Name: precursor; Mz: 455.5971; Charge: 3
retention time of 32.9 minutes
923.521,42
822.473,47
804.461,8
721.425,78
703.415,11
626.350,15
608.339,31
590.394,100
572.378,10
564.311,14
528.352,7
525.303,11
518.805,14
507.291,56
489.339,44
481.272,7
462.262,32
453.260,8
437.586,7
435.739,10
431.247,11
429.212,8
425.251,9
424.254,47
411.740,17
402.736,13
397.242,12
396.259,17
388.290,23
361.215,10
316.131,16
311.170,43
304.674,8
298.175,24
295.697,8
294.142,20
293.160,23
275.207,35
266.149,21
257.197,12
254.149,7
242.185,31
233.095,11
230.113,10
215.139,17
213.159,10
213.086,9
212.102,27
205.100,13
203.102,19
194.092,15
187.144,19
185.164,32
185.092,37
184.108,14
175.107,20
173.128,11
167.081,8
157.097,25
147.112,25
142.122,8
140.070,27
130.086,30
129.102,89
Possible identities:
1. QTVITTMTTLKK [99%]
Modifications: none
Precursor error: -3.7 ppm
Measured neutral mass: 1363.769 Da
Residues whose order the peaks leave open: Q1-T2
Identified fragments:
y1 147.11
y2 275.21
y3 388.29
y4 489.34
y5 2+ 295.70
y6 721.43
y6 2+ 361.22
y7 822.47
y7 2+ 411.74
y8 923.52
y8 2+ 462.26
y9 2+ 518.81
b2 230.11
y1-H2O 129.10
y1-NH3 130.09
y2-H2O 257.20
y5-H2O 572.38
y6-H2O 703.42
y7-H2O 804.46
y7-H2O 2+ 402.74
y8-H2O 2+ 453.26
b2-H2O 212.10
b2-NH3 213.09
b3-H2O 311.17
b4-H2O 424.25
b5-H2O 525.30
b6-H2O 626.35
int. TT-CO 175.11
int. TT-H2O 185.09
int. VI-CO 185.16
int. IT-CO 187.14
int. TT 203.10
int. TM-CO 205.10
int. VI 213.16
int. IT 215.14
int. TM 233.10
int. LK 242.19

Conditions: The sample was obtained from Homo sapiens. Digested with trypsin. The experiment used HCD for fragmentation.